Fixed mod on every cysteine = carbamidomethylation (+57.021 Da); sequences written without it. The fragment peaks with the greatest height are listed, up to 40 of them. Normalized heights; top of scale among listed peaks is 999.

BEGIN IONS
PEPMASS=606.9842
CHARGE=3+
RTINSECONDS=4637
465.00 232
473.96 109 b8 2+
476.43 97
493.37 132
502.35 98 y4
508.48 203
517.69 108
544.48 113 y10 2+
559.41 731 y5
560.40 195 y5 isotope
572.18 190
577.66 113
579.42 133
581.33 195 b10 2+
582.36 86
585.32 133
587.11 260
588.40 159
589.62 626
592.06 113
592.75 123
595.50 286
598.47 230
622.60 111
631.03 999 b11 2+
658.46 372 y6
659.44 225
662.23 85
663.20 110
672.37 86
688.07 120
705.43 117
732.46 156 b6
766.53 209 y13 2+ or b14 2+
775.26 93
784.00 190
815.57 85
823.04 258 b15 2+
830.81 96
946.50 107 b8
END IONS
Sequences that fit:
1. TGECK(carb)ITLSQVGDVLR - 65%
2. (carb)-TGECKITLSQVGDVLR - 20%
3. none of these - 15%
Too few site-determining ions to place the modification firmly.
Source protein: Myosin light chain 1/3, skeletal muscle isoform (Myl1, P05977)
Residues: 59-74
Species: Mus musculus
Measured neutral mass: 1817.931 Da

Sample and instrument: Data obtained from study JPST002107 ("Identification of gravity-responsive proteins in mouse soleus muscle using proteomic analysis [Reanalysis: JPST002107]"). The sample was sourced from Mus musculus. Recorded for this sample: strain: C57BL/6J; material: soleus muscle; treatment: hypergravity. Protein digestion was performed with trypsin. Instrument for these spectra: LTQ Orbitrap Elite. Fragment tolerance: 0.5 m/z.